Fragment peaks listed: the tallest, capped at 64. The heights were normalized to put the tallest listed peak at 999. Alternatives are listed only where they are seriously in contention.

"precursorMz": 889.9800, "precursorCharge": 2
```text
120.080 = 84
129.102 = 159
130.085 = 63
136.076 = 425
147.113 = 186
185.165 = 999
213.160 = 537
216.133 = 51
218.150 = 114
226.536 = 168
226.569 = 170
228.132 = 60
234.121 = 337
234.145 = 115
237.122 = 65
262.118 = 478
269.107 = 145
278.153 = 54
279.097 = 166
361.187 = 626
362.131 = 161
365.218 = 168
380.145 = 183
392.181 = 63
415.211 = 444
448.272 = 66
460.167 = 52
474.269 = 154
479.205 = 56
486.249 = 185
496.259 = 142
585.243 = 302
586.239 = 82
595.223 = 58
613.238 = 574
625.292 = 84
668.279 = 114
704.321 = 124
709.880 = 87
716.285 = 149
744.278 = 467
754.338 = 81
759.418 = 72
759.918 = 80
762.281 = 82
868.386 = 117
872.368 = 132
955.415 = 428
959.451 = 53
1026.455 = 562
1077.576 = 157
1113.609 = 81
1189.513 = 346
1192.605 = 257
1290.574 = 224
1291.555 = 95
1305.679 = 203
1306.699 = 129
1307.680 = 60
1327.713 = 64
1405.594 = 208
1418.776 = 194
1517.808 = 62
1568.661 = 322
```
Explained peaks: y1 +K 147.113, y2 +S 234.145, y4 +TI 448.272, y10 1077.576, y11 +D 1192.605, y12 +I 1305.679, y13 +L 1418.776, y13(2+) 709.880, b2 +NF 262.118, b3 +V 361.187, b4 +L 474.269, y1-H2O 129.102, y1-NH3 130.085, y2-H2O 216.133, a2 234.121, imm F 120.080
Peptide: NFVLIDGTKDVETISK [0.99]
Modified residues: none
Chemical formula: C79H131N19O27
Explained intensity: 25%
Cleavages seen: 8 of 15
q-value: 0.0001
Species: Fervidobacterium pennivorans
Neutral mass: 1777.945 Da
Residues whose order the peaks leave open: N1-F2, G7-E12, T13-I14
Probable co-eluting peptide: VIYDTYASNEEMFAK, 2+, precursor 890.91. Ions: b2 213.160, y2 218.150, y3 365.218, y4 496.259, y6 754.338, y7 868.386, y8 955.415, y9 1026.455, y10 1189.513, y12 1405.594, y13 1568.661

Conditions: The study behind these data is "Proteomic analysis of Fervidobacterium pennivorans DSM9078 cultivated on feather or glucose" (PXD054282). The sample is from Fervidobacterium pennivorans DSM 9078. Sample conditions: strain: DSM 9078; genome: CP003260. Proteolysis was carried out with trypsin. Analysis was carried out on Orbitrap Exploris 480.